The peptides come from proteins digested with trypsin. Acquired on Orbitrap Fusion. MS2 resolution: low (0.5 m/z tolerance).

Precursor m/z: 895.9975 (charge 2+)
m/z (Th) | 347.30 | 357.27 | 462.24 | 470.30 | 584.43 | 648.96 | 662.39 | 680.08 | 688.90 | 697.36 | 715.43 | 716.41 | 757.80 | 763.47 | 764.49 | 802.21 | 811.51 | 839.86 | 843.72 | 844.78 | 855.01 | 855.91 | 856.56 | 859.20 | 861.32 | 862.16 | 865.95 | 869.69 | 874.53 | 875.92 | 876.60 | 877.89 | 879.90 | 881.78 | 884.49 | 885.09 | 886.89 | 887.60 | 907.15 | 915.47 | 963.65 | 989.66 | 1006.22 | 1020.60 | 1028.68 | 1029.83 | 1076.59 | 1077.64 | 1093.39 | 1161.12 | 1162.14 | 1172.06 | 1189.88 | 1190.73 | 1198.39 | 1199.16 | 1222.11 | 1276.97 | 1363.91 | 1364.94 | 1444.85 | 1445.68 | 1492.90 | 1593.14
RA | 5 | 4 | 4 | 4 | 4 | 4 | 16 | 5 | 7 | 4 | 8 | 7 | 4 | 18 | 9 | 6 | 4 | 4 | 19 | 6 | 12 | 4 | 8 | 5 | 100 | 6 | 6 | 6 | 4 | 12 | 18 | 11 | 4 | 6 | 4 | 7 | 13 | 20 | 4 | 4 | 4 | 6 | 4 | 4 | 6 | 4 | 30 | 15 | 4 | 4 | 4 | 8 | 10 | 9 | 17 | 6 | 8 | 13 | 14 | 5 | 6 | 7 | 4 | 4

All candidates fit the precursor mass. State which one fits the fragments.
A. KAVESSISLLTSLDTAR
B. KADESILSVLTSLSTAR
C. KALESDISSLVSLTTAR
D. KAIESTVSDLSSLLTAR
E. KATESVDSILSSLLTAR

A
b and y ion matches: 16 for A, 4 for B, 4 for C, 3 for D and 2 for E.

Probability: 99%
Peaks accounted for: y3 at 347.30 | y4 at 462.24 | b6-H2O at 584.43 | y6 at 662.39 | b7-H2O at 697.36 | b7 at 715.43 | y7 at 763.47 | y7 iso1 at 764.49 | y8 at 876.60 | precursor-H2O^2 at 886.89 | b9 at 915.47 | y9 at 989.66 | b10 at 1028.68 | b10 iso1 at 1029.83 | y10 at 1076.59 | y10 iso1 at 1077.64 | y11 at 1189.88 | y11 iso1 at 1190.73 | y12 at 1276.97 | y13 at 1363.91 | y13 iso1 at 1364.94 | b14 at 1444.85 | b14 iso1 at 1445.68 | y14 at 1492.90